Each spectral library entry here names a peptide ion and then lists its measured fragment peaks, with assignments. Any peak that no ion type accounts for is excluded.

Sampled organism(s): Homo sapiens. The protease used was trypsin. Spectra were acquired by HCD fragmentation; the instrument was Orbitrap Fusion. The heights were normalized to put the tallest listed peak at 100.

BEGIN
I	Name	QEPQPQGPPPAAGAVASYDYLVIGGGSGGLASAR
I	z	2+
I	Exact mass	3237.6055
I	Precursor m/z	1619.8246
|m/e|relative abundance|annotation|
|:-:|:-:|:-:|
|226.120|17|int PQ|
|283.141|10|int PQG|
|631.348|16|y7|
|748.322|19|b7-NH3|
|765.361|14|b7|
|775.407|15|y9|
|845.379|9|b8-NH3|
|889.453|83|y11|
|1002.539|56|y12|
|1101.596|30|y13|
|1189.092|12|y26++|
|1237.648|58|y27++|
|1266.147|26|y28++|
|1377.736|32|y15|
|1378.727|100|y30++|
|1491.258|48|y32++|
|1610.807|41|precursor-H2O++|
|1655.814|18|y17|
|1742.869|18|y18|
|1813.919|41|y19|
|1912.956|16|y20|
|2041.032|36|y22|
|2112.059|26|y23|
|2280.185|14|y25|
|2377.255|17|y26|
|2474.270|37|y27|
END
Certainty: 99%

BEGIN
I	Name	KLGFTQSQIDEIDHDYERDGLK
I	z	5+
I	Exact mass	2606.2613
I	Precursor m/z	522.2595
|m/e|relative abundance|annotation|
|:-:|:-:|:-:|
|265.161|19|b5-H2O++|
|317.221|35|y3|
|418.284|17|a4|
|446.277|31|b4|
|535.581|26|y13+++|
|547.328|27|b5|
|566.775|45|y9++|
|573.273|14|y14+++|
|573.612|18|y14+++ isotope|
|624.285|50|y10++|
|658.357|18|b6-NH3|
|675.386|31|b6|
|680.831|29|y11++|
|736.352|20|y12-H2O++|
|744.411|16|b7-H2O|
|745.360|30|y12++|
|793.867|16|y13-H2O++|
|794.358|14|y13-NH3++|
|802.867|100|y13++|
|880.452|24|y7|
|914.928|22|y15-NH3++|
|995.482|20|y8|
END
Certainty: 99%

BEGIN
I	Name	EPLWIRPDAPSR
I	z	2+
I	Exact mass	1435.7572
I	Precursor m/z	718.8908
|m/e|relative abundance|annotation|
|:-:|:-:|:-:|
|112.087|3|immonium R-NH3|
|158.092|2|y1-NH3|
|159.092|7|immonium W|
|175.120|22|y1|
|199.108|2|a2|
|227.101|1|b2|
|272.178|2|int LW-CO|
|284.126|3|int PDA|
|300.174|3|int LW|
|322.176|2|b3-H2O|
|342.178|5|y3-NH3|
|359.206|5|y3|
|412.230|2|y4-H2O|
|413.215|3|y4-NH3|
|430.243|94|y4|
|498.270|2|a4|
|508.255|5|b4-H2O|
|526.266|2|b4|
|549.293|4|y9++|
|605.846|2|y10++|
|642.321|12|y6|
|645.859|5|y11-NH3++|
|654.367|100|y11++|
|709.883|80|precursor-H2O++|
|777.441|2|b6-H2O|
|781.399|9|y7-NH3|
|795.452|4|b6|
|894.480|11|y8-NH3|
|989.521|13|b8-H2O|
|1007.534|67|b8|
|1060.558|5|b9-H2O|
|1078.578|3|b9|
|1080.560|8|y9-NH3|
|1193.628|2|y10-NH3|
|1244.661|3|b11-H2O|
|1245.634|2|b11-NH3|
|1262.659|5|b11|
END
Certainty: 99%

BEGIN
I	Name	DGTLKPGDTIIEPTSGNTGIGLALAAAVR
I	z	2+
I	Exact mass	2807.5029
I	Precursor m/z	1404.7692
|m/e|relative abundance|annotation|
|:-:|:-:|:-:|
|242.187|10|int LK|
|246.111|3|a3|
|256.093|13|b3-H2O|
|270.109|3|int PGD|
|274.104|29|b3|
|274.187|2|y2|
|345.227|3|y3|
|359.194|4|a4|
|369.179|23|b4-H2O|
|371.158|2|int PGDT|
|387.188|15|b4|
|398.203|2|int KPGD|
|416.262|5|y4|
|484.241|6|int PGDTI|
|487.299|5|y5|
|497.276|2|b5-H2O|
|515.281|5|b5|
|597.324|4|int PGDTII|
|600.386|3|y6|
|612.338|9|b6|
|669.359|4|b7|
|671.419|5|y7|
|784.383|20|b8|
|784.519|2|y8|
|841.533|9|y9|
|885.435|3|b9|
|980.501|3|b10-H2O|
|998.523|10|b10|
|1011.634|5|y11|
|1111.599|14|b11|
|1138.614|2|y24-H2O++|
|1147.630|21|y24++|
|1203.153|2|y25-NH3++|
|1211.676|18|y25++|
|1212.649|7|a12|
|1222.627|3|b12-H2O|
|1223.647|3|b26-H2O++|
|1226.726|1|y13|
|1240.649|32|b12|
|1268.216|3|y26++|
|1283.759|8|y14|
|1338.250|2|y28-H2O++|
|1338.734|5|y28-NH3++|
|1347.247|31|y28++|
|1370.780|8|y15|
|1395.760|21|precursor-H2O++|
|1396.252|44|precursor-NH3++|
|1471.807|2|y16|
|1551.841|3|y17-NH3|
|1568.882|91|y17|
|1679.900|3|y18-H2O|
|1680.897|4|y18-NH3|
|1696.833|2|b17|
|1697.922|45|y18|
|1811.013|27|y19|
|1924.101|9|y20|
|1968.004|3|b20|
|2025.125|30|y21|
|2140.139|3|y22|
|2197.184|5|y23|
|2276.229|3|y24-H2O|
|2294.240|100|y24|
|2634.386|3|b28|
END
Certainty: 99%